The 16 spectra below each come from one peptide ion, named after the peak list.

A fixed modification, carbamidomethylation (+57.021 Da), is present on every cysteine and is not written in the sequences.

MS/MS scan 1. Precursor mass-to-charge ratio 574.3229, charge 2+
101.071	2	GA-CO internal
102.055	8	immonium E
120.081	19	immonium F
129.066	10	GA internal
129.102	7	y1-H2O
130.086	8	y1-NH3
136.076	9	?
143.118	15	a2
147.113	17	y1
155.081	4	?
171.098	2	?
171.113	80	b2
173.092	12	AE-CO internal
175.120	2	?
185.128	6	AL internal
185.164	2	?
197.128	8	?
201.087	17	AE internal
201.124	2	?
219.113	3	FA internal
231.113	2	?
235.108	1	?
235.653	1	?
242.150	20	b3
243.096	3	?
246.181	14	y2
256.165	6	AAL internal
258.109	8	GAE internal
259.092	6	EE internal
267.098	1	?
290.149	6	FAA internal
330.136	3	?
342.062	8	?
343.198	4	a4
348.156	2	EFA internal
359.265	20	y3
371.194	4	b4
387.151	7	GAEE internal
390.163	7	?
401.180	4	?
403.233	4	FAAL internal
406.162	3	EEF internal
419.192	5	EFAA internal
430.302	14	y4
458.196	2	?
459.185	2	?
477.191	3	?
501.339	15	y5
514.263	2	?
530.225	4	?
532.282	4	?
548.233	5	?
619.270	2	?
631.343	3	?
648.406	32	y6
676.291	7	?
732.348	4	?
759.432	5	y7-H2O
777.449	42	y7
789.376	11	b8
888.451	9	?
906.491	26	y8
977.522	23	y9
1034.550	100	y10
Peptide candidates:
* IGAEEFAALVK | 99%

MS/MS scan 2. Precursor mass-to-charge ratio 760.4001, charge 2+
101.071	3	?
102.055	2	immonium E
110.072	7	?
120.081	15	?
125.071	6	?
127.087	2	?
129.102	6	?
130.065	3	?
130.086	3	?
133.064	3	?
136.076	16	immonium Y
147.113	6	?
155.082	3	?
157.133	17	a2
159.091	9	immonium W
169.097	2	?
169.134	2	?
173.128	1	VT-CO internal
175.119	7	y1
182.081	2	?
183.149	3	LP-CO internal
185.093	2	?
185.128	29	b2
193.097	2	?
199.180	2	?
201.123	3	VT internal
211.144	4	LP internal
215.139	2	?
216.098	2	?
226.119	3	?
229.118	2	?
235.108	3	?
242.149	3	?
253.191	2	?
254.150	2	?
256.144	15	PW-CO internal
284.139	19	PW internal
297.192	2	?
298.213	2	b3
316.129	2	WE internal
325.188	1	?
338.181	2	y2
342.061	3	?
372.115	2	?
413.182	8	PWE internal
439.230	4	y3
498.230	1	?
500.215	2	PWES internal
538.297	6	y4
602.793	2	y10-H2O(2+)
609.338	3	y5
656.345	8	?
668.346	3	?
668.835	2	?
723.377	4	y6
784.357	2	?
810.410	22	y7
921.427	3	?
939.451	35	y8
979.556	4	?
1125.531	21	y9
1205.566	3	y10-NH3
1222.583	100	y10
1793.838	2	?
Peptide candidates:
* ALLPWESNAVTYR | 99%

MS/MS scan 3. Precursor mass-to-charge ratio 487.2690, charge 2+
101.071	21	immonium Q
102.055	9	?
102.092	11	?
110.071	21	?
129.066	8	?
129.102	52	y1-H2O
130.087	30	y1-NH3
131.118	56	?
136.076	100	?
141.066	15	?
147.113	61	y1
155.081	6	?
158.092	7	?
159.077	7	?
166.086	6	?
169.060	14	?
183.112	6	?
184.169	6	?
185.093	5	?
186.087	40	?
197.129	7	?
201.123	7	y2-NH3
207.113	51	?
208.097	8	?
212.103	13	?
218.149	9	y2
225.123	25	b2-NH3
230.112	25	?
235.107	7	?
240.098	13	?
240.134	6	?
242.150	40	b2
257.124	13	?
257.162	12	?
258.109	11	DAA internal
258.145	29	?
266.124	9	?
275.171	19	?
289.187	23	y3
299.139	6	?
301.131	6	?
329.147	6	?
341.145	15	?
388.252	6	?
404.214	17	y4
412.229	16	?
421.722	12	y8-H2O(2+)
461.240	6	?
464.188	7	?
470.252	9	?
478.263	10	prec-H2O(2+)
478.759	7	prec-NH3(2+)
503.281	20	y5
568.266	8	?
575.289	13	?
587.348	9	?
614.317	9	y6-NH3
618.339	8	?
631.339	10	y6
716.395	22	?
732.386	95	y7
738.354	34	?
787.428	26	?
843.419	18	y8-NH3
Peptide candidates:
* LQTQVDAAK | 99%

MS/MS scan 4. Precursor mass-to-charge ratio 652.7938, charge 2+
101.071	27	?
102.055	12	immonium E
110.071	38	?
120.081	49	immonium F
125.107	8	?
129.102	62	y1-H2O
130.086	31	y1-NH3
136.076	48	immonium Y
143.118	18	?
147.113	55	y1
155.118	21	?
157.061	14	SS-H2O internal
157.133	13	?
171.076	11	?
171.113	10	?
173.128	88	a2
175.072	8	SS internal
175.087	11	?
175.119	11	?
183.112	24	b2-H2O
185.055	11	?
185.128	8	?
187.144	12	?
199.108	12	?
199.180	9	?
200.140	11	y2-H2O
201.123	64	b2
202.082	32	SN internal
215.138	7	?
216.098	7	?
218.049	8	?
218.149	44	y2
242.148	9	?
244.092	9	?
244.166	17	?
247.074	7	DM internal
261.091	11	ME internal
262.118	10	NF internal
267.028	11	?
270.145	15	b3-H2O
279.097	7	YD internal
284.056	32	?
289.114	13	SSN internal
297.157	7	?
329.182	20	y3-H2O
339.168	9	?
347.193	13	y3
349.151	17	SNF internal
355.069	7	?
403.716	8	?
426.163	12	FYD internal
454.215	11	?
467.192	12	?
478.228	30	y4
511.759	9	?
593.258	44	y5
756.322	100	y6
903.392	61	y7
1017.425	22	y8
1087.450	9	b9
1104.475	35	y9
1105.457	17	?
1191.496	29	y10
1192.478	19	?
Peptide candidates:
* LSSNFYDMEAK | 99%

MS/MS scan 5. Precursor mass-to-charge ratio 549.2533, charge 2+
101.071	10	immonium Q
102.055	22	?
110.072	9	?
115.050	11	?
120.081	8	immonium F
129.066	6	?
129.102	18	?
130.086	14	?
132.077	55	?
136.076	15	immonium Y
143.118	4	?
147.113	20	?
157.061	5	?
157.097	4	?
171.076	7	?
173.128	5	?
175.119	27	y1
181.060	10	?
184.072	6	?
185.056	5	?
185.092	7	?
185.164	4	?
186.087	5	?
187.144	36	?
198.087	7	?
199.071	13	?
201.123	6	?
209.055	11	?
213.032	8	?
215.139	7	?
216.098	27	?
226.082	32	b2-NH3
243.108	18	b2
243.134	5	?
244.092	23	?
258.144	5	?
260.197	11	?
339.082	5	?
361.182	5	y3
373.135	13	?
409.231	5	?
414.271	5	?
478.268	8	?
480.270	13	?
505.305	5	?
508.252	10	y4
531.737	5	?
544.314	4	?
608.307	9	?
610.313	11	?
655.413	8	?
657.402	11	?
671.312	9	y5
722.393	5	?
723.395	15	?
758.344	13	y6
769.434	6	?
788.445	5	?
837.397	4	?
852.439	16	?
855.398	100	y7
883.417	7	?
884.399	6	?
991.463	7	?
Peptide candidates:
* NQPSYFADR | 99%

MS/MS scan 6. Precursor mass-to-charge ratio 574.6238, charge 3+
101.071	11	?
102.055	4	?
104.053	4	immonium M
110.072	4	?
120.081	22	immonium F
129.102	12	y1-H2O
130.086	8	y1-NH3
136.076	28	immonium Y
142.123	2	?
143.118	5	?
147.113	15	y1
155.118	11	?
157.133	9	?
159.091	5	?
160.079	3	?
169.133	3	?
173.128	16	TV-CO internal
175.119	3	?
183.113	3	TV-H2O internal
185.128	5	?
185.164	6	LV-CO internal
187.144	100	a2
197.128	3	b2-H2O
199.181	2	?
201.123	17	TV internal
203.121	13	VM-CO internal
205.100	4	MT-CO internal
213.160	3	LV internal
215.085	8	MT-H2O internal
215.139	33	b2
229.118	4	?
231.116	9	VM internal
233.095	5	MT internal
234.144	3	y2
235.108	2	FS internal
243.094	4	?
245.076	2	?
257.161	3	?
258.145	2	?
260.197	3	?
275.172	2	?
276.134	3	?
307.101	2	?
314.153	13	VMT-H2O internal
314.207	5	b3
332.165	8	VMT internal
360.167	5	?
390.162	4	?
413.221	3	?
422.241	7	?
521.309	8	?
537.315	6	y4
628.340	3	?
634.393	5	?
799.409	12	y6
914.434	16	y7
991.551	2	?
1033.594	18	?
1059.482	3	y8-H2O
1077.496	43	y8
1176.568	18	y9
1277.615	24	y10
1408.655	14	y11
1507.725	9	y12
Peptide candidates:
* TLVMTVYDFDRFSK | 99%

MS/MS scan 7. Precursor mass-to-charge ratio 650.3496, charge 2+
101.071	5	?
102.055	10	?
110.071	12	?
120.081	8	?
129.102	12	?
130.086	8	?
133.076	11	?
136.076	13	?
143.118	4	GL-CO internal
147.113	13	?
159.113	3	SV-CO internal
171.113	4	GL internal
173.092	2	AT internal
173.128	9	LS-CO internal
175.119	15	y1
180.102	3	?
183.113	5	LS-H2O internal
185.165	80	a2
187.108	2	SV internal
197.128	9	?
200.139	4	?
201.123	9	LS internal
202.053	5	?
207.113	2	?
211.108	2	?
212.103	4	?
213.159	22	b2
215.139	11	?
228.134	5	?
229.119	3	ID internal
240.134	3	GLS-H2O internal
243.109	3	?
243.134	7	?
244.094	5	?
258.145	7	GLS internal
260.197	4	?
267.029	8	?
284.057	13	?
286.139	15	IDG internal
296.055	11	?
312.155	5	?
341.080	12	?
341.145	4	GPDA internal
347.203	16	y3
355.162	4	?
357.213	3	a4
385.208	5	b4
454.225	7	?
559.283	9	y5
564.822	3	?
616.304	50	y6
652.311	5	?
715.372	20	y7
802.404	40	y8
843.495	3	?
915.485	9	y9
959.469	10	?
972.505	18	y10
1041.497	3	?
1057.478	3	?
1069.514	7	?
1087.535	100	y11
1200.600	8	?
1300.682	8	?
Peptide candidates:
* VIDGLSVGPDATR | 99%

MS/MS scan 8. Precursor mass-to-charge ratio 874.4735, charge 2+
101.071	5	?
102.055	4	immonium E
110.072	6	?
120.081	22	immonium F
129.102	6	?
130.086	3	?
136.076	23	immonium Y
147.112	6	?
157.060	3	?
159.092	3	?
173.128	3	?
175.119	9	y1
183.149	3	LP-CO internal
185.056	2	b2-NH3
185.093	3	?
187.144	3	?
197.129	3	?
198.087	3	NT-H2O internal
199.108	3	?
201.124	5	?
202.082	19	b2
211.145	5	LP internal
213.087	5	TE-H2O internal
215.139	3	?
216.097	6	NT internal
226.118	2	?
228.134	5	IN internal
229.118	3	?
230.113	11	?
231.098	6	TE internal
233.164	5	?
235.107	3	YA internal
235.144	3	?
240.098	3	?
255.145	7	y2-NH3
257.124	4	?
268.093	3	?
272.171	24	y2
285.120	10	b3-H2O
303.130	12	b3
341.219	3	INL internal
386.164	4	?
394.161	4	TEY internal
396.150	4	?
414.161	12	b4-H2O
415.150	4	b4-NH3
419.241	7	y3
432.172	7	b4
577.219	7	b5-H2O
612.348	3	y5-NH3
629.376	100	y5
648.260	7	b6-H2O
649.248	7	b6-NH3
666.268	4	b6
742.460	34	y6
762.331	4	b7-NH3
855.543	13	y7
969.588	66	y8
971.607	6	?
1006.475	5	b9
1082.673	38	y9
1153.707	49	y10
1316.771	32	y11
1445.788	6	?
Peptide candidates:
* SNTEYAINLLPLFPR | 99%

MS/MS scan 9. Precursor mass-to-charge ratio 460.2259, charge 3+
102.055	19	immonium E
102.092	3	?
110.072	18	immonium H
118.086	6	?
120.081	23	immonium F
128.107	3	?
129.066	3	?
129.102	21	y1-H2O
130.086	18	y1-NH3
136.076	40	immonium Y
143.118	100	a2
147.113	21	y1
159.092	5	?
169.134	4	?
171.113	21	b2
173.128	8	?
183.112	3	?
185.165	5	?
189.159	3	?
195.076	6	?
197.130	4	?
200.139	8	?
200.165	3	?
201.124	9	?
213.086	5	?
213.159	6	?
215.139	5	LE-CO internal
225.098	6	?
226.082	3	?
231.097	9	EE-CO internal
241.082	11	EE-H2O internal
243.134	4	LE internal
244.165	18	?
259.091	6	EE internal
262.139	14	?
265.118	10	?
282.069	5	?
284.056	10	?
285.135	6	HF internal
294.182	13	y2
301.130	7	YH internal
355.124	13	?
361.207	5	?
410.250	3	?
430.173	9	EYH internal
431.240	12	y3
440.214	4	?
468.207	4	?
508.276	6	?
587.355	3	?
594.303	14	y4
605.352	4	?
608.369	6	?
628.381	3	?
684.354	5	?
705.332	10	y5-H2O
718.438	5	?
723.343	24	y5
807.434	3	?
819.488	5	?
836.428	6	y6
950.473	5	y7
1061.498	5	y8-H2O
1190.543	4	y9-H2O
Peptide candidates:
* GLEENIEYHFK | 99%

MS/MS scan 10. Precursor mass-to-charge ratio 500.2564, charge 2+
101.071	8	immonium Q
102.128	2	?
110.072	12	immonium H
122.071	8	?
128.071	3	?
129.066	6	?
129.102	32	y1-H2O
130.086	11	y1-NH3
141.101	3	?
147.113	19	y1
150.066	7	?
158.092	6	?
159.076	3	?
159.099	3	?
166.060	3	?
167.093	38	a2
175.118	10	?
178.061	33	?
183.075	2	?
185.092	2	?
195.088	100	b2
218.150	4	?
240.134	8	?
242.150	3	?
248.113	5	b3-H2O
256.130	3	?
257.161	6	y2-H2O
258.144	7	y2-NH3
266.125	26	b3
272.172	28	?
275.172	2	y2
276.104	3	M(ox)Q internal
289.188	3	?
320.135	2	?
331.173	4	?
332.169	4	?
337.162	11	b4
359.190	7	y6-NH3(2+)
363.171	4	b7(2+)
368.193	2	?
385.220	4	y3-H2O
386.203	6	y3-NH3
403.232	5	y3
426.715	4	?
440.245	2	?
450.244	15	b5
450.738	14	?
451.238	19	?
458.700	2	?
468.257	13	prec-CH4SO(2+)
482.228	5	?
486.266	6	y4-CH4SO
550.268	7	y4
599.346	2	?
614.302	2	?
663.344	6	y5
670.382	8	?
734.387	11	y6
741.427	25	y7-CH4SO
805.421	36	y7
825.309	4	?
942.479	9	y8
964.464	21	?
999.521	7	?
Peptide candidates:
* GHAALM(ox)QQK | 99%

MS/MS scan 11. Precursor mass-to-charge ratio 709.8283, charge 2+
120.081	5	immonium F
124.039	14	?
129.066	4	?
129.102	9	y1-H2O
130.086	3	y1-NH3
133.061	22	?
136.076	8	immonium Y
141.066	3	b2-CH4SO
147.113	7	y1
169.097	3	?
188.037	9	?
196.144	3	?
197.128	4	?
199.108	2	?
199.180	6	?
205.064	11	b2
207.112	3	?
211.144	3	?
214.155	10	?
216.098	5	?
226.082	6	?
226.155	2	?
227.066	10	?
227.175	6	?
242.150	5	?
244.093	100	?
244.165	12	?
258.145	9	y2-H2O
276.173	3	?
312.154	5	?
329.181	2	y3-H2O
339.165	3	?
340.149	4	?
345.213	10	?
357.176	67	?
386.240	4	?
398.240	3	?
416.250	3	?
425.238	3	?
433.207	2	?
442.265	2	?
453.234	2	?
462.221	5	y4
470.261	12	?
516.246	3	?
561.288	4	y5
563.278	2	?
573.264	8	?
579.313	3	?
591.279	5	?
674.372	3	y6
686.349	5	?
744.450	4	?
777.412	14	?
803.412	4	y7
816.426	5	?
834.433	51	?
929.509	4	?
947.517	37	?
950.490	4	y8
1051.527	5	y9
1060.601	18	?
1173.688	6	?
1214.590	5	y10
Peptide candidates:
* GM(ox)YTFEIVDAEK | 90%

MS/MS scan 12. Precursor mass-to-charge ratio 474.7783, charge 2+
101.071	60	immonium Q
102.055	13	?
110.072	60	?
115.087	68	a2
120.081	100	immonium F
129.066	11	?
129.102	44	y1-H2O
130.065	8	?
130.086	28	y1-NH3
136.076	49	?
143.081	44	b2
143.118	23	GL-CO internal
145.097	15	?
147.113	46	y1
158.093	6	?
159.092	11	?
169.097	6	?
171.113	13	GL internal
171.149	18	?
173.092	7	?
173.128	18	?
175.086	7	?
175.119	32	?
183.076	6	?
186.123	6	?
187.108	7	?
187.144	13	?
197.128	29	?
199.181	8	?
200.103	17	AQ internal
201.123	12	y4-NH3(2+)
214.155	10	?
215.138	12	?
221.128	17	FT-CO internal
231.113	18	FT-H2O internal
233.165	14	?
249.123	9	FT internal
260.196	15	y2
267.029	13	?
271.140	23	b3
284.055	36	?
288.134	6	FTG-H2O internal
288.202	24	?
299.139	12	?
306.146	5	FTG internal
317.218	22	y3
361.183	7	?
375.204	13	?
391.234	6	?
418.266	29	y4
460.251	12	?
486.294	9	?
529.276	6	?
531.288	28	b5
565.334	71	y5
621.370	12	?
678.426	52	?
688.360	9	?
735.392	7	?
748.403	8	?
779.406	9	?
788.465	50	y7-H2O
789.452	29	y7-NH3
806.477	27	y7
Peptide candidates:
* AAQIFTGLK | 99%

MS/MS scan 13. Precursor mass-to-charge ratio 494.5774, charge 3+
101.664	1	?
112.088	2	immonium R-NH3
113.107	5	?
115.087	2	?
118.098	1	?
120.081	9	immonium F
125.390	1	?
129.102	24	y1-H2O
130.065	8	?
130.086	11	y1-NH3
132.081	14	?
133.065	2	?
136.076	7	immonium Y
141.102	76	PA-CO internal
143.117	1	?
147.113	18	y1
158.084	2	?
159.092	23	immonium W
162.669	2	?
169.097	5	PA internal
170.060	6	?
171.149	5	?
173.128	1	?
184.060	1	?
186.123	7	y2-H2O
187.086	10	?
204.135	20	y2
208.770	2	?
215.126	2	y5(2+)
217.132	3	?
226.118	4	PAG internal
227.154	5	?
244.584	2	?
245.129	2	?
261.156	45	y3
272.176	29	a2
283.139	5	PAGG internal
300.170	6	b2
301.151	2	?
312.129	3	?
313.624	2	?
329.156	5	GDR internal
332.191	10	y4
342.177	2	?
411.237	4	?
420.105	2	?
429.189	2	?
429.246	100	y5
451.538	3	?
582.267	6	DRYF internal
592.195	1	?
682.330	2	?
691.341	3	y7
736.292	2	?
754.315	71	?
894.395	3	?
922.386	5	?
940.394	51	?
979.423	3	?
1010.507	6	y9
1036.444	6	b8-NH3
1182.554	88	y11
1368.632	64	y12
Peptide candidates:
* LWGDRYFDPAGGK | 99%

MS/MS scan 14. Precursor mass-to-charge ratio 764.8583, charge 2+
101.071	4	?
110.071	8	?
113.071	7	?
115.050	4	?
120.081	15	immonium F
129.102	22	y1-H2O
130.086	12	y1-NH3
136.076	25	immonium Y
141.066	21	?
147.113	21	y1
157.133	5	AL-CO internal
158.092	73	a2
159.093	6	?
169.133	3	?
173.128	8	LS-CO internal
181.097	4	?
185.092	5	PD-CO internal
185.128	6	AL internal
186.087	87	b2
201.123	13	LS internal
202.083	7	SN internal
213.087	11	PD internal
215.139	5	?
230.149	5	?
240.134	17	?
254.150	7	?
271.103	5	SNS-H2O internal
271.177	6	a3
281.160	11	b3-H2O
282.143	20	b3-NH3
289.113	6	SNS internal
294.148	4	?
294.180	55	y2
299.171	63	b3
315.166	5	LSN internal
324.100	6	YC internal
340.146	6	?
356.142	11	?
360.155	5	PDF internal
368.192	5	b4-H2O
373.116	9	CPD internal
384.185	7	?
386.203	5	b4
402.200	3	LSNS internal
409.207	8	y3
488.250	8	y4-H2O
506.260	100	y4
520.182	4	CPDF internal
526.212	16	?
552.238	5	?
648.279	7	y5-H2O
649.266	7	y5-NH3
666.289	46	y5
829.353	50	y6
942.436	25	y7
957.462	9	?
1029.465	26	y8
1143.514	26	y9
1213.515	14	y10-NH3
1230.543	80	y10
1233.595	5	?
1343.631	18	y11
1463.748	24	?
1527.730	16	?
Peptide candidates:
* NALSNSLYCPDFK | 99%

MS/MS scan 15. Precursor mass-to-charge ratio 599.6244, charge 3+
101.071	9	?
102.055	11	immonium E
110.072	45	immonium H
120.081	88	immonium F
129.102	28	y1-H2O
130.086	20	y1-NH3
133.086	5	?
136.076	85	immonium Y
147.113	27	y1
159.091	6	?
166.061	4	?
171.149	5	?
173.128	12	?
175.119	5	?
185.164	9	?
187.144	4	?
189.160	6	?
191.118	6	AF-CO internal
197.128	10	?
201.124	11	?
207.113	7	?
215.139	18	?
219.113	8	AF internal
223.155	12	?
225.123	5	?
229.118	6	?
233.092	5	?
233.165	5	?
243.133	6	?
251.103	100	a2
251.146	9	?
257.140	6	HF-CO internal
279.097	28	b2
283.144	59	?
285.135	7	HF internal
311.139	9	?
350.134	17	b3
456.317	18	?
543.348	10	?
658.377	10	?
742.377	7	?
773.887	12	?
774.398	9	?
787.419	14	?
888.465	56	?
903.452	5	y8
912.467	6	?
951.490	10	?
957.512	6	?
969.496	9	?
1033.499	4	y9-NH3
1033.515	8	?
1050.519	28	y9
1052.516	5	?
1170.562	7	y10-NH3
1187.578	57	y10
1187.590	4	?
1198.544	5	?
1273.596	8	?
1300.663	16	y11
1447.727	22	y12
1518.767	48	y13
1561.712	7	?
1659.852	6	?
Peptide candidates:
* DYAFIHFEERDGAVK | 99%

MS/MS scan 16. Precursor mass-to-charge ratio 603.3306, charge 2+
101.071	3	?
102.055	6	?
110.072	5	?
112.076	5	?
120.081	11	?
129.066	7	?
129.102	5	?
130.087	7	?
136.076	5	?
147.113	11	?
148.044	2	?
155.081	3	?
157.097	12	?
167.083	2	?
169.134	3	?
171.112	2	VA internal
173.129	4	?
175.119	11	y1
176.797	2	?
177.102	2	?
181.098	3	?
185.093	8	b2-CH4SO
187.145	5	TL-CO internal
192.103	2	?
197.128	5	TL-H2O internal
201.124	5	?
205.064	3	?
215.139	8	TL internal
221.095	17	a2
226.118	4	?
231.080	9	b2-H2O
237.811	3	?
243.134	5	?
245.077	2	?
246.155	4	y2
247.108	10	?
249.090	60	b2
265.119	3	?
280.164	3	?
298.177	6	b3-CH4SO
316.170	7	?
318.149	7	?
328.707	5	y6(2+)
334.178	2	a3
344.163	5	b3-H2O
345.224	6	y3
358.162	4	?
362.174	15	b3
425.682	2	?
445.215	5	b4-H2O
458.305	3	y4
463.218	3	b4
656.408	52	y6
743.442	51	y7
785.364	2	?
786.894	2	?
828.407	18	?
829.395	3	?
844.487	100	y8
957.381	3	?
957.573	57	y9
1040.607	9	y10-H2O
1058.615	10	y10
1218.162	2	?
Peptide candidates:
* M(ox)TLTSPTIVAR | 99%

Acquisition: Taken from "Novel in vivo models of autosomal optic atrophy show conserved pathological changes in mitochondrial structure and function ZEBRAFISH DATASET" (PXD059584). Species of origin: Danio rerio. The study tests how loss of Opa1, the gene behind autosomal optic atrophy, affects mitochondrial proteins in vivo, using zebrafish opa1 crispant larvae. Heads of opa1 crispant and buffer-injected control larvae at about 123 hours post fertilisation were compared by label-free proteomics. Proteins were proteolysed with trypsin. Data were collected on Q Exactive. Peaks come from MaxQuant's processed lists, in which most multiply charged fragments are given as 1+.